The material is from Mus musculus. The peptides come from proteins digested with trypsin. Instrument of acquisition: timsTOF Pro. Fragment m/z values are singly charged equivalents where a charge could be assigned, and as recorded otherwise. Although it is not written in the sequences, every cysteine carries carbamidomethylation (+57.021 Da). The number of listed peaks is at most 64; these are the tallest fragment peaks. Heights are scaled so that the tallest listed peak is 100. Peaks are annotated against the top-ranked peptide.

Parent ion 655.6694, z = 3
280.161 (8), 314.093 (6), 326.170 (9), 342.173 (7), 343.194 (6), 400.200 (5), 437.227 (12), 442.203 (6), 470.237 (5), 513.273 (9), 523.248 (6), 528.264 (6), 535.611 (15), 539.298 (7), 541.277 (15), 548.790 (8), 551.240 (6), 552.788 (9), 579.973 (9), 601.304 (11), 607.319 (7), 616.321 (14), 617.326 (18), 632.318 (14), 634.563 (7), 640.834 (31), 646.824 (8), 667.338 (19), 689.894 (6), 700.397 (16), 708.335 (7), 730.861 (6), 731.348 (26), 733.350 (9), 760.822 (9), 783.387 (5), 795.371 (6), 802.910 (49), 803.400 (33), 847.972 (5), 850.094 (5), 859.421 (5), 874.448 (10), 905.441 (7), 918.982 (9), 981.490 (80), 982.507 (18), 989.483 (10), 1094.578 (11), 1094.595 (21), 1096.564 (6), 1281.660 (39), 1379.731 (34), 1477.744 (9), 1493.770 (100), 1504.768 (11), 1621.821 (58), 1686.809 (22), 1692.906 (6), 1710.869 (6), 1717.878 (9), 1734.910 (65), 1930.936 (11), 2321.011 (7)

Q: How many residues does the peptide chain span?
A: 17 residues in total.

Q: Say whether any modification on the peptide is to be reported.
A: Negative.

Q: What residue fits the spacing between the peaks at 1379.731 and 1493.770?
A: Delta = 114.039; match: asparagine (N) (residue mass 114.043).

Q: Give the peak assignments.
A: 326.170 [b3-18]; 400.200 [internal-NVW]; 437.227 [internal-WIH]; 541.277 [y14^3+]; 616.321 [y6]; 632.318 [y11-17^2+]; 640.834 [y11^2+]; 667.338 [b6-18]; 731.348 [y7]; 802.910 [y14-17^2+]; 981.490 [y9]; 1094.578 [y10]; 1379.731 [y12]; 1493.770 [y13]; 1621.821 [y14]; 1717.878 [y15-17]; 1734.910 [y15]

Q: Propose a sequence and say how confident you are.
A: ETLQNVWIHLDGPGVMR
ID confidence: 0.99